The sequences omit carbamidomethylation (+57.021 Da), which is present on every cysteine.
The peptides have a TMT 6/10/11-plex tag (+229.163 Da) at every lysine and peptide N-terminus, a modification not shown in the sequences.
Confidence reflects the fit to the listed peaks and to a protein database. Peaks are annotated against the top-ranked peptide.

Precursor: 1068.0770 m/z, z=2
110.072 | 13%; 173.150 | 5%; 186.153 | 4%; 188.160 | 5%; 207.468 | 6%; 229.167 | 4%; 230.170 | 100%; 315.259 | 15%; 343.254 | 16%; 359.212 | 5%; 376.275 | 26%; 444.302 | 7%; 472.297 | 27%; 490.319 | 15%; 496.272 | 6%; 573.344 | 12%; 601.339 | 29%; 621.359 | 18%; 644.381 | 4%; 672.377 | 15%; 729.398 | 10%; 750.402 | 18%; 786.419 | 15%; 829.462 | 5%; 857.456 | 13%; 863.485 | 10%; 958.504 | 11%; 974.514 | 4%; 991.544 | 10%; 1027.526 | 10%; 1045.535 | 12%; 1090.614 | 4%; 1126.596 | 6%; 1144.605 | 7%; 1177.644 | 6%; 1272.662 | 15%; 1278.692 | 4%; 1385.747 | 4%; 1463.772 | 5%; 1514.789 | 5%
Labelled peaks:
376.28	y_1
490.32	y_2
621.36	y_3
750.40	y_4
863.49	y_5
991.54	y_6
1090.61	y_7
1177.64	y_8
1278.69	y_9
1463.77	y_12
343.25	b_1
472.30	b_2
601.34	b_3
672.38	b_4
729.40	b_5
786.42	b_6
857.46	b_7
958.50	b_8
1045.54	b_9
1144.61	b_10
1272.66	b_11
1385.75	b_12
1514.79	b_13
974.51	y_6-NH3
1027.53	b_9-H2O
1126.60	b_10-H2O
315.26	a_1
444.30	a_2
573.34	a_3
644.38	a_4
829.46	a_7
230.17	whole tag
Shortlist:
  LEEAGGATSVQIEMNK, probability 99%
Mods: only the fixed ones
Chemical formula: C85[13C]8H157N21[15N]2O31S
Monoisotopic mass: 2134.1346 Da
Precursor error: +2.3 ppm
Matched intensity: 90%
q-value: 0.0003

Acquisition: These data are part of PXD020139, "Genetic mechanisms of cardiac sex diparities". Derived from Mus musculus. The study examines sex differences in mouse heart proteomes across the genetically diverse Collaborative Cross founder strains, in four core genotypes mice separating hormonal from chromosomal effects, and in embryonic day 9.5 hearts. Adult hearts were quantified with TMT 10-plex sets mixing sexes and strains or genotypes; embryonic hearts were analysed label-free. Conditions of this sample: material: heart; mixed conditions: sexes and strains or genotypes in one TMT set; fraction: 3. Protease used: trypsin. The fragmentation method was HCD, and the measurements were made on Q Exactive HF.